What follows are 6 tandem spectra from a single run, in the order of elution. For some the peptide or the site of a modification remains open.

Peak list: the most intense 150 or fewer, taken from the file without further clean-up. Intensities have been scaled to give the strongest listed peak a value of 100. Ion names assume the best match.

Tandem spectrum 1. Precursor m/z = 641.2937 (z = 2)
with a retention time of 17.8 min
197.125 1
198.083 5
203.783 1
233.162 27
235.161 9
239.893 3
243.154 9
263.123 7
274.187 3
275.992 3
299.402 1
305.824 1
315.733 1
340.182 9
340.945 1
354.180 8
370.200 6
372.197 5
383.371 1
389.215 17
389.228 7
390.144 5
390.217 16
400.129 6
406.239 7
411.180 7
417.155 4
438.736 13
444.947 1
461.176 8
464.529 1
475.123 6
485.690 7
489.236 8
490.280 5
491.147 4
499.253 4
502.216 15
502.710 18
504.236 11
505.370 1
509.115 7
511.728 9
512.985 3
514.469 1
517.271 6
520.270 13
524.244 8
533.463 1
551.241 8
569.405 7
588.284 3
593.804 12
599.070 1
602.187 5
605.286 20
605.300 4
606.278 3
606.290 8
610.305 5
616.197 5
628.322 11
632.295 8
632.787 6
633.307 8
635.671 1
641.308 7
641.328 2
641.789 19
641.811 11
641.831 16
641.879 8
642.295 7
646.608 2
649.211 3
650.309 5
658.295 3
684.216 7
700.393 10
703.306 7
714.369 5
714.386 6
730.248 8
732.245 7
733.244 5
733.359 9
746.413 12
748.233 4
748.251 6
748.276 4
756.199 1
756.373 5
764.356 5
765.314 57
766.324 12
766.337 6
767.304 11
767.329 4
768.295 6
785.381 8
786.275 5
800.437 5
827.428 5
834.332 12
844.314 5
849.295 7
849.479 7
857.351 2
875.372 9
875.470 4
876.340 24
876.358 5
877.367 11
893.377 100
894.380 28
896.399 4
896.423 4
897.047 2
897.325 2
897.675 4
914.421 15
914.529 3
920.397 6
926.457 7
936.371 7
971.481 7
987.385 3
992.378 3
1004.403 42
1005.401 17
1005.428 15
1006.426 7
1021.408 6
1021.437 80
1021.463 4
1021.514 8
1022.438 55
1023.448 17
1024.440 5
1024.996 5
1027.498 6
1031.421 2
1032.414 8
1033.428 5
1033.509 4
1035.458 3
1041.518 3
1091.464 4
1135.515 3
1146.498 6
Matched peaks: none
Peptide call: unidentified

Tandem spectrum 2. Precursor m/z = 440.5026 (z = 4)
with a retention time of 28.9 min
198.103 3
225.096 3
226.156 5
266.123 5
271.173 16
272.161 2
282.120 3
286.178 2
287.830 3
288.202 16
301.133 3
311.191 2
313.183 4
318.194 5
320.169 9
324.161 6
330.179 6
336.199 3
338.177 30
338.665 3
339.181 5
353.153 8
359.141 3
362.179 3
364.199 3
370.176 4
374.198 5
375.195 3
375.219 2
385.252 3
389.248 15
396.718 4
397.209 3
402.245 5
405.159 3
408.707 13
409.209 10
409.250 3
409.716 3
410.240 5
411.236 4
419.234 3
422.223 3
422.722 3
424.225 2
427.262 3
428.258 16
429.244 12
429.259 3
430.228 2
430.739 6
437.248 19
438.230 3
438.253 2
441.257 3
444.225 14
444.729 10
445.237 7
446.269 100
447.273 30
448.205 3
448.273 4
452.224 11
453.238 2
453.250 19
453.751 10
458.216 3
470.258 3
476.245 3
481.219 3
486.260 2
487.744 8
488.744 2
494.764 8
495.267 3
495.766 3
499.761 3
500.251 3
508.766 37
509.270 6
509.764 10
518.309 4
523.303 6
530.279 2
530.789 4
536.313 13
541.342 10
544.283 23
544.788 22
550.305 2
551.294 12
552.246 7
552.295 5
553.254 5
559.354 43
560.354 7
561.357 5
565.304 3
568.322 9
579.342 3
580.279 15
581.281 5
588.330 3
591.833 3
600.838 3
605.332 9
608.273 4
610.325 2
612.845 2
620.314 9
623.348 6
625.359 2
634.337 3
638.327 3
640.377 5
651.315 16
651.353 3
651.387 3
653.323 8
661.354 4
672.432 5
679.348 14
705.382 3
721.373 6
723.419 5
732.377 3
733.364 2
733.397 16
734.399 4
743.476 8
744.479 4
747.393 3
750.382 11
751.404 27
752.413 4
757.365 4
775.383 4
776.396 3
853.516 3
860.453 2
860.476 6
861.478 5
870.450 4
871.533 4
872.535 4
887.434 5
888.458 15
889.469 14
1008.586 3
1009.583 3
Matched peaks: none
Peptide call: unknown

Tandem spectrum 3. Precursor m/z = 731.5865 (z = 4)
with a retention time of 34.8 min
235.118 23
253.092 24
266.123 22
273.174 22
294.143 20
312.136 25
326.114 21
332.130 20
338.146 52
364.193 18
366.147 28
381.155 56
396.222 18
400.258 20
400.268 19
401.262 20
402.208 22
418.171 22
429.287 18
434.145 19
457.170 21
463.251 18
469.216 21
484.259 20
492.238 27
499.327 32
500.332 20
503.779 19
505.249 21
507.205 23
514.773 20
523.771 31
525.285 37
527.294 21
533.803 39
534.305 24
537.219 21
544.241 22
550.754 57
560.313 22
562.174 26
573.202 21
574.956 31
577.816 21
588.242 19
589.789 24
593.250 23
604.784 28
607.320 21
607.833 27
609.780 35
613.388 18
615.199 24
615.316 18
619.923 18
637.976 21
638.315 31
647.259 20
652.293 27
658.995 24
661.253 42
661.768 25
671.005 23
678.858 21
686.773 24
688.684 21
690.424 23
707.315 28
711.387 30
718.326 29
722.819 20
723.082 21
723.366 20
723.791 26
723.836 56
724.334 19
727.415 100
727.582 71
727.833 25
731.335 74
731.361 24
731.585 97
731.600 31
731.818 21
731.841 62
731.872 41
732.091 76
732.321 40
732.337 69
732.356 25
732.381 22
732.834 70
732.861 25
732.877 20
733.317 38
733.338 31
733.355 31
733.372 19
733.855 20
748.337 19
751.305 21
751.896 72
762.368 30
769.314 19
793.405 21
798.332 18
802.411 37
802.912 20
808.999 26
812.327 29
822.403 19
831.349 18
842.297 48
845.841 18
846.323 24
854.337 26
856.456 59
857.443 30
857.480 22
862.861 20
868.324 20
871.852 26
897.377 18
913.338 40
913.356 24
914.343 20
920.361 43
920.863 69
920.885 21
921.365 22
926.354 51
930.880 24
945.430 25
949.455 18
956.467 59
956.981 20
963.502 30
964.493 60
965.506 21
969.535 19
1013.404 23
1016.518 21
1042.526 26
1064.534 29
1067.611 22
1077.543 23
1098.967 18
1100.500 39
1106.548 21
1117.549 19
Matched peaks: none
Peptide call: not identified

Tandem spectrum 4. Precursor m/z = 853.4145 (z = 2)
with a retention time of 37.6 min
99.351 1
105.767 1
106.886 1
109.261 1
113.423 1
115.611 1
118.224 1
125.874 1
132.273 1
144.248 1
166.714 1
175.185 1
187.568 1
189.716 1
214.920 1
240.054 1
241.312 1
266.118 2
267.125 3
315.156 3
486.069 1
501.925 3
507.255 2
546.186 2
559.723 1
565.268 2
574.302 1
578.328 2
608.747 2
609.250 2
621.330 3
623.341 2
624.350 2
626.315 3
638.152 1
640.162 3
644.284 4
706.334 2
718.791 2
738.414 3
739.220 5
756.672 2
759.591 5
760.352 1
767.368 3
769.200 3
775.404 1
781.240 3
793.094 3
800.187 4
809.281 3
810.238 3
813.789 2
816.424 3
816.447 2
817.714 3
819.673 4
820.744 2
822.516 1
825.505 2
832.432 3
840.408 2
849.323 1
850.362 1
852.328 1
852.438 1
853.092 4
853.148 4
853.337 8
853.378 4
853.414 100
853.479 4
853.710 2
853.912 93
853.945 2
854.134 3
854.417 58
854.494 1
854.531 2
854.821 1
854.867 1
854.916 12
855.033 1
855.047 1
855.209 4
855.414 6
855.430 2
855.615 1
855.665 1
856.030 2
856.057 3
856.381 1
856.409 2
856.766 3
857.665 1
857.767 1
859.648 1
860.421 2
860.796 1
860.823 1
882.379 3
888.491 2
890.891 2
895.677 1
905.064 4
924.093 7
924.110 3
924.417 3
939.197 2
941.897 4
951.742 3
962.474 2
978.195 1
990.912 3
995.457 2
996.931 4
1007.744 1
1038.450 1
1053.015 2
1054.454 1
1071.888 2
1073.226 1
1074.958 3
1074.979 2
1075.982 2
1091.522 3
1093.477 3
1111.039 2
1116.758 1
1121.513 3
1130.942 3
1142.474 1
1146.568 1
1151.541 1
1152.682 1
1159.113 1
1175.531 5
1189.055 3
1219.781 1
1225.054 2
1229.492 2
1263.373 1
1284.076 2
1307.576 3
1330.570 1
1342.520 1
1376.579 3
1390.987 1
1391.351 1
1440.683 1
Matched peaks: none
Peptide call: unidentified

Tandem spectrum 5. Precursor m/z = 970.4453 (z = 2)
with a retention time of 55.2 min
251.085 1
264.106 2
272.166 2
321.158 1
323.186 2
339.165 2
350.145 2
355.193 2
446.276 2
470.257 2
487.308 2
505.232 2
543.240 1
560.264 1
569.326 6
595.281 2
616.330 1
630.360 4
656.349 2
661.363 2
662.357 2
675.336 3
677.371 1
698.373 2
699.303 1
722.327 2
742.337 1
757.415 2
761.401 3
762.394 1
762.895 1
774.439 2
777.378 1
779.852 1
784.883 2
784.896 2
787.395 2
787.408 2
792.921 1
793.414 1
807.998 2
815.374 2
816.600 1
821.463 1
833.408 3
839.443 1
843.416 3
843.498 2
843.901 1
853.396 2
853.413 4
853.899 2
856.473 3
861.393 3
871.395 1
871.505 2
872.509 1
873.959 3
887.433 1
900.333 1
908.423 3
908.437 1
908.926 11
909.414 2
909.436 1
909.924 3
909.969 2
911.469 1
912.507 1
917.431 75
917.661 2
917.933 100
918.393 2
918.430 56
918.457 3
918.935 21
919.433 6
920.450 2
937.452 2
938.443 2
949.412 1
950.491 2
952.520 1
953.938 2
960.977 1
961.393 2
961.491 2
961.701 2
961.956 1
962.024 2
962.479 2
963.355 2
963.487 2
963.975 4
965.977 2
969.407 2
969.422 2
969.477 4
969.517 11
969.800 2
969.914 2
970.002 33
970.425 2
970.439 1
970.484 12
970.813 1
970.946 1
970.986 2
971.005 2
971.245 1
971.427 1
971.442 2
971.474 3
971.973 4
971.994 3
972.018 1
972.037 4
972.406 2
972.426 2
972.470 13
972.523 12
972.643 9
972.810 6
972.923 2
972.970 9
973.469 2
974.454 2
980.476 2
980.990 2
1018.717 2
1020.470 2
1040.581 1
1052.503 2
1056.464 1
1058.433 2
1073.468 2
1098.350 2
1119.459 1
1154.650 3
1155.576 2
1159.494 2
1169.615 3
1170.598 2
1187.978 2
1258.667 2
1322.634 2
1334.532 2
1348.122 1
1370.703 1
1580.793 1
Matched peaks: none
Peptide call: no confident match

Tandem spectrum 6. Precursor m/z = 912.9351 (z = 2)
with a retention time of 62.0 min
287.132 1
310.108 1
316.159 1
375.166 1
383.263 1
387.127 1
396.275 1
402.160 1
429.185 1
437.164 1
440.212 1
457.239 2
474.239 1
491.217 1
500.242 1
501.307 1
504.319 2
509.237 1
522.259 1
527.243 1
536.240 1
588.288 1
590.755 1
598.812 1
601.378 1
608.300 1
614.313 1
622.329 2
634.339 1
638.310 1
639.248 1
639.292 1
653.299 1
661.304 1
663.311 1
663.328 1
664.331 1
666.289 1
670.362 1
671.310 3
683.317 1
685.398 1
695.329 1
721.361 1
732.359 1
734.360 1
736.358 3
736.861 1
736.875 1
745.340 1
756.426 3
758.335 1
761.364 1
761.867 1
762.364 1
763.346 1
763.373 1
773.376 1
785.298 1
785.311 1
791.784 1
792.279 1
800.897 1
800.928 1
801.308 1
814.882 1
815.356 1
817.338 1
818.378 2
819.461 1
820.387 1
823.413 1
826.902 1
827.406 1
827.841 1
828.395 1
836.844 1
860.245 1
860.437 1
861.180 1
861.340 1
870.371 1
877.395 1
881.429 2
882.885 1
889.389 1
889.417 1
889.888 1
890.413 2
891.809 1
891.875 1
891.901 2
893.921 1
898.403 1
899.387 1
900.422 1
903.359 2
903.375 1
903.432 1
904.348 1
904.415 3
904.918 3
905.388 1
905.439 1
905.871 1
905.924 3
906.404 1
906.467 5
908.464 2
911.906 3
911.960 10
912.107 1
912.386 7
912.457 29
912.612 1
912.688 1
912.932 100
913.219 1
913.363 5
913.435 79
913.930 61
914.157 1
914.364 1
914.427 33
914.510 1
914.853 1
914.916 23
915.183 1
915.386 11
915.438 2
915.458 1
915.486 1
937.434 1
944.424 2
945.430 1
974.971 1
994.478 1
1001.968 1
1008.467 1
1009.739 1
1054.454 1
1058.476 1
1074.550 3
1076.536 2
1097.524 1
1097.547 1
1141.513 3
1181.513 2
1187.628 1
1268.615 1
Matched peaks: none
Peptide call: unidentified

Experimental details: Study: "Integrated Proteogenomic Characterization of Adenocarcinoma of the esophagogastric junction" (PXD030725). Organism of origin: Homo sapiens. Tissue ground under liquid nitrogen, lysed, TCA precipitated, trypsin digested; phosphopeptides enriched by IMAC; nanoElute reversed-phase gradient, timsTOF Pro in PASEF mode. Sample details: material: esophagogastric junction tissue. The protease used was trypsin.